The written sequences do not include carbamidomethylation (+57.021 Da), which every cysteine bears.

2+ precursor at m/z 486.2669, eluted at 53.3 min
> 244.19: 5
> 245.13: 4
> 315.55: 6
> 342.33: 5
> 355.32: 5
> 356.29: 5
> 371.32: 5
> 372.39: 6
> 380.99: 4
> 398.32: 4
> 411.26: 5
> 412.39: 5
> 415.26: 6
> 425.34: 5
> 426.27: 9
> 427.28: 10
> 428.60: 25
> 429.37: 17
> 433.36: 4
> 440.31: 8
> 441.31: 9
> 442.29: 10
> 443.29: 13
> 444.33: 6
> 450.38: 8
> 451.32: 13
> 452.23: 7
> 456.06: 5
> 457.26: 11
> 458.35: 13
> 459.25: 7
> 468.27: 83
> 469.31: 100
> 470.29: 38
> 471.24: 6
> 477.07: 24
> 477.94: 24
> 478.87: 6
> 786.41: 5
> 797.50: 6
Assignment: NNLTAPVSR
Confidence: 85%
Alternative assignments: none close
Modified residues: none
Explained intensity: 20%
Cleavages seen: 5 of 8
Precursor neutral mass: 970.519 Da
Order not fixed by the main ion series: P6-S8
Fragment ions:
- y2-H2O, 244.19
- b3, 342.33
- y7 2+, 372.39
- a4, 415.26
- b4-H2O, 425.34
- b4-NH3, 426.27
- y4-H2O, 440.31
- y4-NH3, 441.31
- b4, 443.29
- y4, 458.35
- precursor-H2O 2+, 477.07
- b8, 797.50

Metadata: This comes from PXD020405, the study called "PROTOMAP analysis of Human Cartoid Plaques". Biological source: Homo sapiens. Sample conditions: material: carotid atherosclerotic plaque tissue; clinical group: carotid atherosclerosis; method: SDS-PAGE in-gel tryptic digest, label-free LC-MS/MS; fraction: gel band 18. The protease used was trypsin. Precursor fragmentation: CID. Expect fragment mass errors of up to 0.5 m/z.